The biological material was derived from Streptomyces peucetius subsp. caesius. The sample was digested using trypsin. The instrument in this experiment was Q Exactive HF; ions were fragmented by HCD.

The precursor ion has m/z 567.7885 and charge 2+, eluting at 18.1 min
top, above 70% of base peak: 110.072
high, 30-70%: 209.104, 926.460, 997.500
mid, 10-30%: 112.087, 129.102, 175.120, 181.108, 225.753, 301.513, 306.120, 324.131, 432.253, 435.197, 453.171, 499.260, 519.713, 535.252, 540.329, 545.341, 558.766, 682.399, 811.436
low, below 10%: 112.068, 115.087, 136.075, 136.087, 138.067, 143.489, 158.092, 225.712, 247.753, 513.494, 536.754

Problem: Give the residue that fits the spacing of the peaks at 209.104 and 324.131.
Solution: The distance between the peaks is 115.027, which fits the residue mass of aspartate (D), 115.027.

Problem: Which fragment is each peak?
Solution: 175.120 -> y(1)+ +R, 432.253 -> y(4)+ +VTG, 545.341 -> y(5)+ +L, 682.399 -> y(6)+ +H, 811.436 -> y(7)+ +E, 926.460 -> y(8)+ +D, 997.500 -> y(9)+ +A, 499.260 -> y(9)++, 209.104 -> b(2)+ +HA, 324.131 -> b(3)+ +D, 453.171 -> b(4)+ +E, 158.092 -> y(1)-NH3+, 306.120 -> b(3)-H2O+, 181.108 -> a(2)+, 110.072 -> imm. H, 112.087 -> imm. R-NH3

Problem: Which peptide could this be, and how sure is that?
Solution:
* HADEHLVTGR (0.99)

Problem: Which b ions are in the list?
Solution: b2, b3 and b4.

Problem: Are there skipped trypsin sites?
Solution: None.